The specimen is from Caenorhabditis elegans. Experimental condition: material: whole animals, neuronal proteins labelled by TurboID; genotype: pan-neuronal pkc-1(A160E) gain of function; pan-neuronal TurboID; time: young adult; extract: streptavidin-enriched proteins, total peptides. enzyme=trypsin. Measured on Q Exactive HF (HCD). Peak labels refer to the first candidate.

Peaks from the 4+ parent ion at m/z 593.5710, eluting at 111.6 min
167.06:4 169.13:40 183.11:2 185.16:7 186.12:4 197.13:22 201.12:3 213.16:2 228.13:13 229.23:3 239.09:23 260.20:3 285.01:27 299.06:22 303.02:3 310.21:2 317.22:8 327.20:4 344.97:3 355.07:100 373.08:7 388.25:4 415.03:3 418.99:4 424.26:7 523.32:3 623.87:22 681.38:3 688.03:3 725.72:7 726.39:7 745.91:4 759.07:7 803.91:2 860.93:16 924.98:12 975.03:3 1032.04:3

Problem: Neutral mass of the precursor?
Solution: Subtract 1.00728 from the m/z and multiply the result by 4: 2370.255 Da.

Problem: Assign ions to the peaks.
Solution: 260.20: y2 +LK, 317.22: y3 +G, 388.25: y4 +A, 623.87: y11²⁺, 681.38: y12²⁺ +D, 745.91: y13²⁺ +E, 860.93: y15²⁺ +DD, 924.98: y16²⁺ +K, 688.03: y18³⁺ +NV, 725.72: y19³⁺ +I, 197.13: b2 +PV, 310.21: b3 +I, 424.26: b4 +N, 169.13: a2, 327.20: VIN internal

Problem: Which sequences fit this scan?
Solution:
- PVINVKDDEDFRNQLSLAGLK: 0.99

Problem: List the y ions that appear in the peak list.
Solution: y2, y3, y4, y11, y12, y13, y15, y16, y18 and y19.

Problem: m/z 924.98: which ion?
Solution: The peak at m/z 924.98 is y16²⁺: the last 16 residues (KDDEDFRNQLSLAGLK), charge 2+.

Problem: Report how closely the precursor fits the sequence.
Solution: Theoretical m/z 593.5709; mass error +0.2 ppm.

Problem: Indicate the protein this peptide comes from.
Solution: Thioredoxin-like protein (txl-1, G5EES9), residues 2 to 22.